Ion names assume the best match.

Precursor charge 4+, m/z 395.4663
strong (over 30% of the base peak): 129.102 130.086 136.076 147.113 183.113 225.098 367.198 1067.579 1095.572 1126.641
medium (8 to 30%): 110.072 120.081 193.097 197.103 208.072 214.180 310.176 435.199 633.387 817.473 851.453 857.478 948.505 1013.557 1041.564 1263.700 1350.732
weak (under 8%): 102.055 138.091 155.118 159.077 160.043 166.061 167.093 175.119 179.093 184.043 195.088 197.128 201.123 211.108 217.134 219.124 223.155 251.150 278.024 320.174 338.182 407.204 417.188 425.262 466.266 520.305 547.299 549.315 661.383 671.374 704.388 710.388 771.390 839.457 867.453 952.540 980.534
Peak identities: 147.113 y(1) +K, 310.176 y(2) +Y, 367.198 y(3) +G, 466.266 y(4) +V, 710.388 y(6) +PF, 1013.557 y(8) +FR, 1126.641 y(9) +I, 1263.700 y(10) +H, 1350.732 y(11) +S, 129.102 y(1)-H2O, 130.086 y(1)-NH3, 211.108 b(2)-H2O, 435.199 b(4)-H2O, 851.453 b(7)-H2O, 948.505 b(8)-H2O, 1095.572 b(9)-H2O, 102.055 a(1), 201.123 a(2), 197.103 internal SH-CO, 223.155 internal HI-CO, 225.098 internal SH, 251.150 internal HI, 320.174 internal SHI-H2O, 338.182 internal SHI, 110.072 immonium H, 120.081 immonium F, 136.076 immonium Y
Possible sequences:
1. EVSHIFRPFVGYK (secure)
Modifications: none
Molecular formula: C76H111N19O18
Explained intensity: 63%
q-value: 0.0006
Neutral mass: 1577.836 Da

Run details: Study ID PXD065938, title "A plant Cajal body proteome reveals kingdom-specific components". The biological material was derived from Nicotiana benthamiana. Experimental condition: material: leaf; extract: streptavidin-enriched biotinylated proteins; treatment: biotin labelling; method: Q Exactive HF, top7; pooled peak list. Proteins were proteolysed with trypsin. Charge deconvolution was applied to those fragments whose charge was readable.